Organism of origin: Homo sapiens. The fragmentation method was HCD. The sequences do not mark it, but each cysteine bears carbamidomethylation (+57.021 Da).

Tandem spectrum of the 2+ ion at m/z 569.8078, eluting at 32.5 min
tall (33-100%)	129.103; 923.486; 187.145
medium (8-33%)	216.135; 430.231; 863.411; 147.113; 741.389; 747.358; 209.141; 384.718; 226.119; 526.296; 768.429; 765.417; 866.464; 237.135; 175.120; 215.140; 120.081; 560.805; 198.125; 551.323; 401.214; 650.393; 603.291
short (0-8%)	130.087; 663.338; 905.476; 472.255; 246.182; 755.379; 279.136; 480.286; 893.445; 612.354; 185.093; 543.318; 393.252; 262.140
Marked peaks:
  147.113 y_1 +K
  246.182 y_2 +V
  393.252 y_3 +F
  480.286 y_4 +S
  551.323 y_5 +A
  650.393 y_6 +V
  765.417 y_7 +D
  866.464 y_8 +T
  923.486 y_9 +G
  526.296 y_10++ +K
  216.135 b_2 +SK
  893.445 b_9
  129.103 y_1-H2O
  130.087 y_1-NH3
  905.476 y_9-H2O
  198.125 b_2-H2O
  560.805 prec-H2O++
  120.081 Imm-F
Ranking: {"SKGTDVASFVK": "secure, 99%"}
Share of listed intensity explained: 57%; Protein: Dual specificity mitogen-activated protein kinase kinase 6 (MAP2K6, P52564); Protein's organism: Homo sapiens; Precursor neutral mass: 1137.601 Da; Stretches of unproven order: none